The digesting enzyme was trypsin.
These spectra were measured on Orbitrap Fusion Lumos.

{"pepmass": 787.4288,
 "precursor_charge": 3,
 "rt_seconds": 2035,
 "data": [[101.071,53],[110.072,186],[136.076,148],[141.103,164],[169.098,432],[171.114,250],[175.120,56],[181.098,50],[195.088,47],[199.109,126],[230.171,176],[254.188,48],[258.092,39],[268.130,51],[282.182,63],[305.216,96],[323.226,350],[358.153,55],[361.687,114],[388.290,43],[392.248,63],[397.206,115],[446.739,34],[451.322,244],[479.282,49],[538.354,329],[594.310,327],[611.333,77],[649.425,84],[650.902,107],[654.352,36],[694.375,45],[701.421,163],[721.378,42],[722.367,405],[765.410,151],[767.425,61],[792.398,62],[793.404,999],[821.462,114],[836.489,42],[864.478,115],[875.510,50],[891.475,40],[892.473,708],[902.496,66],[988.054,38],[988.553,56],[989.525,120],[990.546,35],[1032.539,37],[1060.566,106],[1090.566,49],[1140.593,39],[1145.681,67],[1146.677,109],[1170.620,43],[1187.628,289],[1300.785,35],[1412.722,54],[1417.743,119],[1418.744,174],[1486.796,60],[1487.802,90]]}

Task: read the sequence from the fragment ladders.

Precursor m/z 787.4288 at 3+ works out to 2359.265 Da neutral mass.

y ions: C-terminus first, starting mass water plus a proton (19.018):
y1 451.322: +432.304 = K(+304.21)
y2 538.354: +87.032 = S
y3 701.421: +163.067 = Y
y5 902.496: +201.075 = a gap, perhaps N + S
y7 1090.566: +188.070 = a gap, perhaps G + M, or S + T
y8 1187.628: +97.062 = P
The whole peptide (MH+) lies 1172.64 above the last y ion, matching a stretch that the mass alone does not identify

b ions read from the N-terminal end; the starting point is a proton (1.007):
b1 392.248: +391.241 = S with the terminal +304.21
b2 479.282: +87.034 = S
b3 594.310: +115.028 = D
b4 722.367: +128.057 = Q
b5 793.404: +71.037 = A
b6 892.473: +99.069 = V
b7 989.525: +97.052 = P
b8 1060.566: +71.041 = A

b 1060.566 plus y 1187.628 differs from the neutral mass plus two protons by 113.09 = L/I

Reading, N- to C-terminus: [TMTpro]-SSDQAVPALP[188.070 Da][201.075 Da]YSK[TMTpro] (unresolved stretches are given as masses). Any L could be I.

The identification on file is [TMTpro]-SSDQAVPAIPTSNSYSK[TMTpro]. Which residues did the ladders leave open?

Gap 188.070 -> TS (188.080)
Gap 201.075 -> NS (201.075)
Whole peptide: calculated 2359.252 Da, measured 2359.265.

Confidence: 0.99
Interpreted peaks: y(1) +K[TMTpro] 451.32; y(2) +S 538.35; y(3) +Y 701.42; y(5) +NS 902.50; y(7) +TS 1090.57; y(8) +P 1187.63; b(1) +[TMTpro]-S 392.25; b(2) +S 479.28; b(3) +D 594.31; b(4) +Q 722.37; b(5) +A 793.40; b(6) +V 892.47; b(7) +P 989.53; b(8) +A 1060.57; a(4) 694.38; a(5) 765.41; a(6) 864.48; internal PA-CO 141.10; internal PA 169.10; internal AV 171.11; internal PT-H2O 181.10; internal PT 199.11; internal PAI 282.18; Imm-Q 101.07; Imm-Y 136.08; whole tag 305.22